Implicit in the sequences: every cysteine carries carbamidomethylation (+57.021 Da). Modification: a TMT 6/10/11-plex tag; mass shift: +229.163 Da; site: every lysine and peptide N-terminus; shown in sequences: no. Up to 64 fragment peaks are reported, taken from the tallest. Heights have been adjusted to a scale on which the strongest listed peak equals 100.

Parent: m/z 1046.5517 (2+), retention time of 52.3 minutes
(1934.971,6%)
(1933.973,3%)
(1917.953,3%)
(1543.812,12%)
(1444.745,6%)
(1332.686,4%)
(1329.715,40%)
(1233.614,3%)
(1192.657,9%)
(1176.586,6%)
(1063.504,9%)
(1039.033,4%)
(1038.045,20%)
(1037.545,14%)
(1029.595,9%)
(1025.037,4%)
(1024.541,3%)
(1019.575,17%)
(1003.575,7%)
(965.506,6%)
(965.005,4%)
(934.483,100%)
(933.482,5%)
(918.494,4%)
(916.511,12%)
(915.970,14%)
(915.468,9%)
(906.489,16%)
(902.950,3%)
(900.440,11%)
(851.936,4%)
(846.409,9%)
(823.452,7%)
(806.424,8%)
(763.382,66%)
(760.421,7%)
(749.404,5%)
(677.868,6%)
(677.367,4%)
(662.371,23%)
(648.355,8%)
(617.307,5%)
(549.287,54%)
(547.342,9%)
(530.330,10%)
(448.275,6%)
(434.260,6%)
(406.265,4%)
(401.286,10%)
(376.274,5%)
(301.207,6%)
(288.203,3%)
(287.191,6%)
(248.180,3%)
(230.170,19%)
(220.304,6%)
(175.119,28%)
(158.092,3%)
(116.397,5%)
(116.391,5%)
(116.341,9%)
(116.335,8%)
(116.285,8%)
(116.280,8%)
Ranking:
1. GFDVDHYLGVTEEILR	firm, 99%
Modified residues: only the fixed ones
Theoretical neutral mass: 2091.0840 Da
Precursor error: +2.3 ppm
Share of listed intensity explained: 54%
Bond coverage: 14 of 15
Residues whose order the peaks leave open: T11-E12
Peak assignments:
y1-NH3: 158.092
y1: 175.119
intact tag: 230.170
b1: 287.191
y2: 288.203
y3: 401.286
a2: 406.265
b2: 434.260
y4: 530.330
b3: 549.287
b9++: 617.307
b4: 648.355
y6: 760.421
b5: 763.382
b13++: 846.409
b6: 900.440
b14++: 902.950
y8: 916.511
y9: 1029.595
prec-H2O++: 1037.545
prec-H2O++ 13C: 1038.045
b7: 1063.504
b8: 1176.586
y10: 1192.657
b9: 1233.614
y11: 1329.715
b10: 1332.686
y12: 1444.745
y13: 1543.812

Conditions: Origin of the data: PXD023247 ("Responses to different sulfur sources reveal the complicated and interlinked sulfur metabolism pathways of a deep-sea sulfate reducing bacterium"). Sample origin: Oceanidesulfovibrio marinus. The proteins had been digested by trypsin. Mass spectrometer Q Exactive Plus, fragmentation HCD.